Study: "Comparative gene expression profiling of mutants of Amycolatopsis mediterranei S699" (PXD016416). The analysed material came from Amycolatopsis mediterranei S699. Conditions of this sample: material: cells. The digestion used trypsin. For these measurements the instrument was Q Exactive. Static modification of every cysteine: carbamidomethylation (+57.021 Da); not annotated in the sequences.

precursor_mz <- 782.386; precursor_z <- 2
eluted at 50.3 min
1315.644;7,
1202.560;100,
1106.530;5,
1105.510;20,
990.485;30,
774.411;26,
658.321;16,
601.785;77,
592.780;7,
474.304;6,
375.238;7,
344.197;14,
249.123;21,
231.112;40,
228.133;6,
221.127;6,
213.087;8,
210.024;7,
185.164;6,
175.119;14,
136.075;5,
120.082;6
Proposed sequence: FTLPDSEGNEVSLR 0.99
Modified residues: none
Explained intensity: 93%
Backbone bonds with an ion: 8 of 13
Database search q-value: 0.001
From protein: thioredoxin-dependent peroxiredoxin (RAM_39565, A0A9R0UD11)
Protein's organism: Amycolatopsis mediterranei
Order not fixed by the main ion series: F1-T2, S6-E7, G8-E10, S12-L13
Fragment assignments: 120.082 (immonium F), 175.119 (y(1)), 213.087 (internal PD), 221.127 (a(2)), 231.112 (b(2)-H2O), 249.123 (b(2)), 344.197 (b(3)-H2O), 375.238 (y(3)), 474.304 (y(4)), 592.780 (y(11)-H2O++), 601.785 (y(11)++), 658.321 (y(12)++), 774.411 (y(7)), 990.485 (y(9)), 1105.510 (y(10)), 1202.560 (y(11)), 1315.644 (y(12))